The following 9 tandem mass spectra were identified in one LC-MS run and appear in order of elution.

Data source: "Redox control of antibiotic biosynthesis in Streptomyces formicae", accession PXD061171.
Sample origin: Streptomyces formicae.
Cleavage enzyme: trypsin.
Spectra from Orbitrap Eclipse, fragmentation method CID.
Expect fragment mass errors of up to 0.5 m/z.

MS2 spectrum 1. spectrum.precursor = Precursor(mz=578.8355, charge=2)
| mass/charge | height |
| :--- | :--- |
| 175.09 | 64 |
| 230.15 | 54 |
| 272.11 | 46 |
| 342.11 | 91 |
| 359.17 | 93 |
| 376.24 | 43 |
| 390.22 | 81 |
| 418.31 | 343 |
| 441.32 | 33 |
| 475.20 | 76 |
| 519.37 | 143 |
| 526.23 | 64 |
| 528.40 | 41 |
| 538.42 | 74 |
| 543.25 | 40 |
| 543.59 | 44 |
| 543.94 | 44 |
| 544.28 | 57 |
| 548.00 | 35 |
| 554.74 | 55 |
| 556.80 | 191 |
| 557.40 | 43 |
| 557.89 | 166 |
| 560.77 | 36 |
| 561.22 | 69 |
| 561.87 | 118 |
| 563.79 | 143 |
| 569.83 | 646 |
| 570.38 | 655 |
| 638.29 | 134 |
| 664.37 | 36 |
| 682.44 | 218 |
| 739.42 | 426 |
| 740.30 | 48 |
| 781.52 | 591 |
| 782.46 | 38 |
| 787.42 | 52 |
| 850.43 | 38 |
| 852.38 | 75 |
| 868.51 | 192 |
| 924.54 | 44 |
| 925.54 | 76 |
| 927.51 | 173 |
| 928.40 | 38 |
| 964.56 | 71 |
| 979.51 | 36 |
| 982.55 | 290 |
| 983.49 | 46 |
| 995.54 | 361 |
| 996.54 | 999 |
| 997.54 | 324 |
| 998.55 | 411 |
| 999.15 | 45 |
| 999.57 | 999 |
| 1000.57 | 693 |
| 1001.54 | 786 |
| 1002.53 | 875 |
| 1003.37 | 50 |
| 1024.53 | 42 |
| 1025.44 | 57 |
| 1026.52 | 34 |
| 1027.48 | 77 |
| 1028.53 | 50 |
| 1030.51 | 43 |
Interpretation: [TMTpro]-LTYVSNR
P(correct): 99%
Monoisotopic mass: 1155.6573 Da
Error: -0.7 ppm
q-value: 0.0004
Protein: Malonyl CoA-acyl carrier protein transacylase (KY5_2465, A0A291Q7L2)
Neutral mass: 1155.656 Da
Fragment matches:
y1: 175.09
y2-NH3: 272.11
y3-NH3: 359.17
y3: 376.24
a1: 390.22
b1: 418.31
y4: 475.20
b2: 519.37
precursor-H2O(2+): 569.83
y5: 638.29
b3-H2O: 664.37
b3: 682.44
y6: 739.42
y6+i: 740.30
b4: 781.52
b4+i: 782.46
b5-H2O: 850.43
b5: 868.51
b6-H2O: 964.56
b6: 982.55
b6+i: 983.49

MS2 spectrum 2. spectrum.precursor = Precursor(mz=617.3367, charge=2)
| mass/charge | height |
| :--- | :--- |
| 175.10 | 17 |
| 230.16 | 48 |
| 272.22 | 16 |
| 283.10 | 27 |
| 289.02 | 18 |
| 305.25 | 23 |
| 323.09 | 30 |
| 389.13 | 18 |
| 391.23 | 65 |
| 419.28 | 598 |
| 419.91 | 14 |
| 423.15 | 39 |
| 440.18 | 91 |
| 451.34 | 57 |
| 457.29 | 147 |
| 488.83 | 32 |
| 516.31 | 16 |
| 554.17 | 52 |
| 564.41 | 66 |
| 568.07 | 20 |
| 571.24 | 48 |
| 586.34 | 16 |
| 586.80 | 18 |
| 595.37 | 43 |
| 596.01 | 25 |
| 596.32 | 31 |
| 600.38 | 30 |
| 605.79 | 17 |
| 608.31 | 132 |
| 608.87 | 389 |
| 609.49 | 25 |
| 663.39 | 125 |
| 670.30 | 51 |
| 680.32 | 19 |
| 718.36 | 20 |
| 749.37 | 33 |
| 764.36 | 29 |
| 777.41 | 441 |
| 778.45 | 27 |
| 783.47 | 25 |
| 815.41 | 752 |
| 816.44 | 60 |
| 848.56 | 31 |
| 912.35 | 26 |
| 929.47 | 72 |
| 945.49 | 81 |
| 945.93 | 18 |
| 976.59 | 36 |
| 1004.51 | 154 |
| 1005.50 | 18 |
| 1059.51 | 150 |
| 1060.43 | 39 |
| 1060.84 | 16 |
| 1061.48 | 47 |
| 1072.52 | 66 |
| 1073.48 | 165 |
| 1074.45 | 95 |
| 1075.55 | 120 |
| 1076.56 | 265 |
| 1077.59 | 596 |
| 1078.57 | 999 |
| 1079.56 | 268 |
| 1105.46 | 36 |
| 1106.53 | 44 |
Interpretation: [TMTpro]-NPFNPANR
P(correct): 99%
Monoisotopic mass: 1232.6587 Da
Error: +0.2 ppm
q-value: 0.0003
Protein: Putative serine protease (KY5_1493, A0A291Q463)
Neutral mass: 1232.659 Da
Fragment matches:
y1: 175.10
a1: 391.23
b1: 419.28
y4-NH3: 440.18
y4: 457.29
b2: 516.31
y5-NH3: 554.17
y5: 571.24
precursor-H2O(2+): 608.31
b3: 663.39
y6: 718.36
b4: 777.41
b4+i: 778.45
y7: 815.41
y7+i: 816.44
b6: 945.49
b7: 1059.51
b7+i: 1060.43

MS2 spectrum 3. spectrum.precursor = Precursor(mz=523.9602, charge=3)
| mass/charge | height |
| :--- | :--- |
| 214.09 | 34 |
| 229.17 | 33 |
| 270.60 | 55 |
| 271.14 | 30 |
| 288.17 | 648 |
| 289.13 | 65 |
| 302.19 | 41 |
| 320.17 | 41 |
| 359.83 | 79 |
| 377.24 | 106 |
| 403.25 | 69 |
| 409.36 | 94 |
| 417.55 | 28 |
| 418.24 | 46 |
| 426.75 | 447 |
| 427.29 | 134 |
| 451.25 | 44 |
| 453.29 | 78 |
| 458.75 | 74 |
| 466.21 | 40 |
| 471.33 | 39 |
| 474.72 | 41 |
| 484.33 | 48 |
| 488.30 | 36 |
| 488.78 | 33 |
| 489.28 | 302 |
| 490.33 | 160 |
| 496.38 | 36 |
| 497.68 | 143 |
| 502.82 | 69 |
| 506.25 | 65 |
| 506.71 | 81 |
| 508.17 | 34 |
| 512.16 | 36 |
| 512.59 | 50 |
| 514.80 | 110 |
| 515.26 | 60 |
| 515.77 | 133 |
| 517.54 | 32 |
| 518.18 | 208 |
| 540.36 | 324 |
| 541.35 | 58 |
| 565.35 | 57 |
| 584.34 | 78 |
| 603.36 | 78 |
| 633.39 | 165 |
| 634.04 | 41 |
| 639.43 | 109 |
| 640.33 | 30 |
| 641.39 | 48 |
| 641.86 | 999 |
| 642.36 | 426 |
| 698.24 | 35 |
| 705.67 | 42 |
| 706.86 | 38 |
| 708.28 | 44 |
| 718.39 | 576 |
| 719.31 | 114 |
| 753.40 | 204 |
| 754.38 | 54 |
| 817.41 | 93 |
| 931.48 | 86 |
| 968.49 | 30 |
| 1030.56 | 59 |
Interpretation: [TMTpro]-GQLDVNVHDLR
P(correct): 99%
Monoisotopic mass: 1568.8595 Da
Error: -0.5 ppm
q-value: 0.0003
Protein: tRNA (guanine-N(1)-)-methyltransferase (trmD, A0A291QH08)
Neutral mass: 1568.859 Da
Fragment matches:
y4(2+): 270.60
y2: 288.17
y5(2+): 320.17
y6(2+): 377.24
y3: 403.25
b5(2+): 409.36
y7(2+): 426.75
b6(2+): 466.21
y8(2+): 484.33
b7-H2O(2+): 506.71
b7(2+): 515.77
precursor-H2O(3+): 518.18
y4: 540.36
y4+i: 541.35
b8(2+): 584.34
b3: 603.36
y5: 639.43
y5+i: 640.33
b9(2+): 641.86
b4: 718.39
b4+i: 719.31
y6: 753.40
y6+i: 754.38
b5: 817.41
b6: 931.48
b7: 1030.56

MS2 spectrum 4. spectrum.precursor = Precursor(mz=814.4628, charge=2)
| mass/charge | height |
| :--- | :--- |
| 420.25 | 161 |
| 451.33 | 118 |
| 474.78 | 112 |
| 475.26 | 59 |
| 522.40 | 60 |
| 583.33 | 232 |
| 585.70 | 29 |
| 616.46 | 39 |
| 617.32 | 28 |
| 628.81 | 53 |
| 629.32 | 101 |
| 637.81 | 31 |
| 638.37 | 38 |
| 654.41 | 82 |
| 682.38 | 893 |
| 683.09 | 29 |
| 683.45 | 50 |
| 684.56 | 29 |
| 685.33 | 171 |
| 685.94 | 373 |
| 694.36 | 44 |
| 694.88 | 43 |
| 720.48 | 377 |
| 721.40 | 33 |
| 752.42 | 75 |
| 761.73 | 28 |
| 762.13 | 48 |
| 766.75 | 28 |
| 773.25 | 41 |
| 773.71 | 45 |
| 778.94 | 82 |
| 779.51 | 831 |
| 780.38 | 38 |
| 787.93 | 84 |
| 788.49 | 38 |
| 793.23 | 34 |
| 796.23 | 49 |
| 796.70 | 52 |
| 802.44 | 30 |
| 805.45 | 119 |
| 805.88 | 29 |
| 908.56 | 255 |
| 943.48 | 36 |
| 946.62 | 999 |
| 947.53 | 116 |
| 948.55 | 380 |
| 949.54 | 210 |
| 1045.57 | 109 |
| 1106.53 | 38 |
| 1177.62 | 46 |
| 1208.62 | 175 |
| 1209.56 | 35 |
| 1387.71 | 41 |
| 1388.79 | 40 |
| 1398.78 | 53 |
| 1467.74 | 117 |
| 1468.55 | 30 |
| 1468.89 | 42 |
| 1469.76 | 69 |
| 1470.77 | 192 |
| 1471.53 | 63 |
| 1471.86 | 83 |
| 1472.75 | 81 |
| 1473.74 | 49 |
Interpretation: [TMTpro]-DYVPEPTAK[TMTpro]
P(correct): 99%
Monoisotopic mass: 1626.9114 Da
Error: -0.2 ppm
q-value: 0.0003
Protein: DNA integrity scanning protein DisA (disA, A0ABY3WDD1)
Neutral mass: 1626.911 Da
Fragment matches:
b1: 420.25
y1: 451.33
y2: 522.40
b2: 583.33
a3: 654.41
b3: 682.38
y4: 720.48
y4+i: 721.40
b4: 779.51
b4+i: 780.38
precursor-H2O(2+): 805.45
b5: 908.56
y6: 946.62
y6+i: 947.53
y7: 1045.57
b7: 1106.53
b8: 1177.62
y8: 1208.62
y8+i: 1209.56

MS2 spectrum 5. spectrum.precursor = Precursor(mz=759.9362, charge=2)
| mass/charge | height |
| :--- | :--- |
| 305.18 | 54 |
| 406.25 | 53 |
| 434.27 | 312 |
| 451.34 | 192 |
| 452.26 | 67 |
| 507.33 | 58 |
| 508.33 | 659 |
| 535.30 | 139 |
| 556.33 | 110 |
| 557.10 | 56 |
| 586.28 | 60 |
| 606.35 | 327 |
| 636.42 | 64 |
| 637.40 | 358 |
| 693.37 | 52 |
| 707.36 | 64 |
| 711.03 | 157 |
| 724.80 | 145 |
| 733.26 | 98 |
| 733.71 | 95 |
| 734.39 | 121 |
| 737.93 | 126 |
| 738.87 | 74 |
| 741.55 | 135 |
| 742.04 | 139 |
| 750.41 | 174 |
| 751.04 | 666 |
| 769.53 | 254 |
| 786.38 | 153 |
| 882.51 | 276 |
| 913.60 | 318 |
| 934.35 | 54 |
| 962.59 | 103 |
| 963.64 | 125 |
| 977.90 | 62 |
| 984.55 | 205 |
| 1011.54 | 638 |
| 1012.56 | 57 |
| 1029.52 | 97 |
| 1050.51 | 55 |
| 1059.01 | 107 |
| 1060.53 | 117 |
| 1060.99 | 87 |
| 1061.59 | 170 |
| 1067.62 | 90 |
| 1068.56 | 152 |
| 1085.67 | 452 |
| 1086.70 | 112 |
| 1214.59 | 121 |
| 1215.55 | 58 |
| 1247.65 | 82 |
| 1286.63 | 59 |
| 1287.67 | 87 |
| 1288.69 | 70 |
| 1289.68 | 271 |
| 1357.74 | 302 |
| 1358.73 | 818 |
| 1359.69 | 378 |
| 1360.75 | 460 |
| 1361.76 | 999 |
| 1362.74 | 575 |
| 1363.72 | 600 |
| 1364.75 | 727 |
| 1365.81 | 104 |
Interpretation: [TMTpro]-ETAYLEGK[TMTpro]
P(correct): 99%
Monoisotopic mass: 1517.8587 Da
Error: -0.5 ppm
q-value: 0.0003
Protein: Transposase (putative) YhgA-like domain-containing protein (KY5_3642c, A0A291QA41)
Neutral mass: 1517.858 Da
Fragment matches:
a1: 406.25
b1: 434.27
y1: 451.34
y1+i: 452.26
a2: 507.33
y2: 508.33
b2: 535.30
b3: 606.35
y3: 637.40
y4: 750.41
precursor-H2O(2+): 751.04
b4: 769.53
b5: 882.51
y5: 913.60
y6: 984.55
b6: 1011.54
b6+i: 1012.56
b7-H2O: 1050.51
y7-H2O: 1067.62
b7: 1068.56
y7: 1085.67
y7+i: 1086.70

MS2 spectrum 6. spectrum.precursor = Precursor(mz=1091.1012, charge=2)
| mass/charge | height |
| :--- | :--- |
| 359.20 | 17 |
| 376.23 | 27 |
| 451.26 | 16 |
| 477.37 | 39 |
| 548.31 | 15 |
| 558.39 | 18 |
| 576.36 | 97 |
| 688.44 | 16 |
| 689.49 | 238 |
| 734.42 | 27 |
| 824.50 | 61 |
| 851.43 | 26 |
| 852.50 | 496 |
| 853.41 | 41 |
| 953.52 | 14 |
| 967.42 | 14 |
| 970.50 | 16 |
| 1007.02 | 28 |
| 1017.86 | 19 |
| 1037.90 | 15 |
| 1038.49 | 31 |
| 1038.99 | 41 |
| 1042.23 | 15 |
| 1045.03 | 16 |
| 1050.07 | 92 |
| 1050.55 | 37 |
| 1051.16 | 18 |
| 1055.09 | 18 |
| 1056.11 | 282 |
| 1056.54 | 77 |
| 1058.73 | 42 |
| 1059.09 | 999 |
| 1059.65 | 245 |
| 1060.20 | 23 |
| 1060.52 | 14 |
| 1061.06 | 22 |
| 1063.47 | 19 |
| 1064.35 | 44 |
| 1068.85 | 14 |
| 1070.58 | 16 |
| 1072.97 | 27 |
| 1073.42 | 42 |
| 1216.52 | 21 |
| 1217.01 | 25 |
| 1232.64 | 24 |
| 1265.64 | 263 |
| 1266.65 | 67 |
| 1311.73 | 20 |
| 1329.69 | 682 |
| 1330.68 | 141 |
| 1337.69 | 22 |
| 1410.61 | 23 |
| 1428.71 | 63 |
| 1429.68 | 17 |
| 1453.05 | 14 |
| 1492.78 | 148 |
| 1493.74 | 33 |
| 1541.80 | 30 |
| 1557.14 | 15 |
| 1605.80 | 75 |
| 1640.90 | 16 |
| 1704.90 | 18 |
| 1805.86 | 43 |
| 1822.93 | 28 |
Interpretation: [TMTpro]-ATVLYPPTM[Oxidation]AASAIDLAR
P(correct): 90%
Monoisotopic mass: 2180.1836 Da
Error: +2.0 ppm
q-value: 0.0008
Neutral mass: 2180.188 Da
Fragment matches:
y3: 359.20
b1: 376.23
b2: 477.37
b3-H2O: 558.39
b3: 576.36
b4: 689.49
a5: 824.50
b5: 852.50
b5+i: 853.41
y12: 1232.64
y13: 1329.69
y13+i: 1330.68
a10: 1337.69
y14: 1492.78
y14+i: 1493.74
y15: 1605.80
y17: 1805.86
b15: 1822.93

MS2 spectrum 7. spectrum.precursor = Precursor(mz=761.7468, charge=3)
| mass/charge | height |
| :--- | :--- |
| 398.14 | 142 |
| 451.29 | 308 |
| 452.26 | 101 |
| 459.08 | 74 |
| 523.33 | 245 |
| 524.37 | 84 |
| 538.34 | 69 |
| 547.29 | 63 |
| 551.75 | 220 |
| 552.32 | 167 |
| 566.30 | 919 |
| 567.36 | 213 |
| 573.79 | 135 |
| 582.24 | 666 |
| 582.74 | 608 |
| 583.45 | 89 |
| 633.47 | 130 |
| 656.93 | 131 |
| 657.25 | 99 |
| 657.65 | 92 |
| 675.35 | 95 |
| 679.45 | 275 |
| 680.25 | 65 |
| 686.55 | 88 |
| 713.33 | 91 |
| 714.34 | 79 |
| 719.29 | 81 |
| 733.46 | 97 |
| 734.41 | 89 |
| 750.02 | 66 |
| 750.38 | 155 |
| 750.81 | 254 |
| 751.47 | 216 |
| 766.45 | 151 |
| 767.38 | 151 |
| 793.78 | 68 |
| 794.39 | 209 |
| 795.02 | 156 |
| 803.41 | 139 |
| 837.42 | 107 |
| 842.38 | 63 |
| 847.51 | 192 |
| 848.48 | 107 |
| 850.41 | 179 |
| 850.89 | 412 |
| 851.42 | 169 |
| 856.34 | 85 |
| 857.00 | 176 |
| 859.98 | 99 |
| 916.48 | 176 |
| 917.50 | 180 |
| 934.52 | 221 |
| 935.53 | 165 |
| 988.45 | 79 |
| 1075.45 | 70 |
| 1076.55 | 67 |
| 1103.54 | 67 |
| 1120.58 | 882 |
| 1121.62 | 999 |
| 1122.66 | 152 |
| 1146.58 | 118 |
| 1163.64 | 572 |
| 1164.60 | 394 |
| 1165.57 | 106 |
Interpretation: [TMTpro]-FAPLNSWPDNASLDK[TMTpro]
P(correct): 99%
Monoisotopic mass: 2282.2192 Da
Error: -0.3 ppm
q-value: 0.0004
Protein: Catalase-peroxidase (katG, A0A291Q0V3)
Neutral mass: 2282.219 Da
Fragment matches:
y1: 451.29
b2: 523.33
b2+i: 524.37
b7-H2O(2+): 551.75
y2: 566.30
y2+i: 567.36
y8(2+): 582.24
y9(2+): 675.35
y3: 679.45
b4: 733.46
b11-H2O(2+): 750.38
y4: 766.45
b12(2+): 803.41
y5: 837.42
b5: 847.51
b5+i: 848.48
b13-H2O(2+): 850.41
y14(2+) or b6-H2O: 916.48
b6: 934.52
b6+i: 935.53
b7-NH3: 1103.54
b7: 1120.58
y8-NH3: 1146.58
y8: 1163.64
y8+i: 1164.60

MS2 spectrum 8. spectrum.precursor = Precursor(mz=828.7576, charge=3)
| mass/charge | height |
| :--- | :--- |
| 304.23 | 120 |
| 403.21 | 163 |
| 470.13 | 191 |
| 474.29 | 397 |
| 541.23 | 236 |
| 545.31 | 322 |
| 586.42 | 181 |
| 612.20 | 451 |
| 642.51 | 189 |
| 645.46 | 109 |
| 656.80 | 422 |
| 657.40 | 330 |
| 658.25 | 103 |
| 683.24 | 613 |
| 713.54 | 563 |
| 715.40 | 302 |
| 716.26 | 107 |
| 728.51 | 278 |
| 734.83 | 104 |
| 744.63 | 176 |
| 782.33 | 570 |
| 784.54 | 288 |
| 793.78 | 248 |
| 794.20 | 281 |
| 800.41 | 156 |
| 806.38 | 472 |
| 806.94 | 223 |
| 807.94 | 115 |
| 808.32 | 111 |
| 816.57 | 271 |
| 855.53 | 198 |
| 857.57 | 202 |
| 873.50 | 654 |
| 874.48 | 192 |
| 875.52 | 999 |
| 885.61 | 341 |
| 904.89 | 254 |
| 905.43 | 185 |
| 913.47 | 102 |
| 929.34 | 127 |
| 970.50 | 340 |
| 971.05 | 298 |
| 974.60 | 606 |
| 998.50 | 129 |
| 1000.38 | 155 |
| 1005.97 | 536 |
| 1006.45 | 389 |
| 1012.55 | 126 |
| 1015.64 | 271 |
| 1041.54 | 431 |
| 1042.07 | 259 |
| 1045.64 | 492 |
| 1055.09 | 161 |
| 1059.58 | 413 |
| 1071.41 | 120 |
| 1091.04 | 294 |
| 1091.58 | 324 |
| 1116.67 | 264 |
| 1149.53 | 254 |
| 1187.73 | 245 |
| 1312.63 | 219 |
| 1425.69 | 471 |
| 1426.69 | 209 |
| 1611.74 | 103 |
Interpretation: [TMTpro]-GLSLEDDDYLWGTGLAAVER
P(correct): 99%
Monoisotopic mass: 2483.2505 Da
Error: +0.2 ppm
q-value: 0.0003
Protein: Uncharacterized protein (KY5_6550c, A0A291QJ28)
Neutral mass: 2483.251 Da
Fragment matches:
y2: 304.23
y3: 403.21
y4: 474.29
y5: 545.31
b9(2+): 656.80
b4-H2O: 657.40
b4-H2O+i: 658.25
b10(2+): 713.54
y7: 715.40
y7+i: 716.26
b11(2+): 806.38
y8: 816.57
y9-H2O: 855.53
y9: 873.50
y9+i: 874.48
b13(2+): 885.61
y16(2+): 905.43
b15(2+): 970.50
b16(2+): 1006.45
b17(2+): 1041.54
y10: 1059.58
b18(2+): 1091.04
b8: 1149.53
b9: 1312.63
b10: 1425.69
b10+i: 1426.69
b11: 1611.74

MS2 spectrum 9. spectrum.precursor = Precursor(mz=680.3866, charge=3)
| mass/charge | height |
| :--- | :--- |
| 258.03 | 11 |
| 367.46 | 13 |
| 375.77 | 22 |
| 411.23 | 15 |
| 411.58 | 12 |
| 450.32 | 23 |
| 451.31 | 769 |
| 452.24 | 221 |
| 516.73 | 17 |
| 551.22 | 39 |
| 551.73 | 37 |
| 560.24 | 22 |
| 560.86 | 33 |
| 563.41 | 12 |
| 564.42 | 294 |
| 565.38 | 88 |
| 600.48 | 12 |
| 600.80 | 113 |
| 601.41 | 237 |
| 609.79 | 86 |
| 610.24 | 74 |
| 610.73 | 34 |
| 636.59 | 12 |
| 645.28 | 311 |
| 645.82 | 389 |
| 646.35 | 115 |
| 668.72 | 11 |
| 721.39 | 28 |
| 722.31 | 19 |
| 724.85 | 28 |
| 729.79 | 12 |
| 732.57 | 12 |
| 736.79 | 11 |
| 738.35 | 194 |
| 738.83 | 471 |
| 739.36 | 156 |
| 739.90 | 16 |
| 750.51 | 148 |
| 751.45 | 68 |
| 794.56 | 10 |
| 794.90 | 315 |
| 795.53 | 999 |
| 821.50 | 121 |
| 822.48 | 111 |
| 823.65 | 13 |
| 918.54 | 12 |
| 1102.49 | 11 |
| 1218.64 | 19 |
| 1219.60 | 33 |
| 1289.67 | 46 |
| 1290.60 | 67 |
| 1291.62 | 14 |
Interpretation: [TMTpro]-EWTPVDSVAWLK[TMTpro]
P(correct): 90%
Monoisotopic mass: 2038.1385 Da
Error: -0.2 ppm
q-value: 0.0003
Protein: Penicillin amidase (KY5_3385c, A0A291QA90)
Neutral mass: 2038.138 Da
Fragment matches:
y3(2+): 375.77
y1: 451.31
y1+i: 452.24
b7-H2O(2+): 551.22
b7(2+): 560.24
y2: 564.42
y2+i: 565.38
b8-H2O(2+): 600.80
b8(2+): 609.79
b9(2+): 645.82
b3: 721.39
b10(2+): 738.83
y3: 750.51
y3+i: 751.45
b11(2+): 794.90
y4: 821.50
b8: 1218.64
b9: 1289.67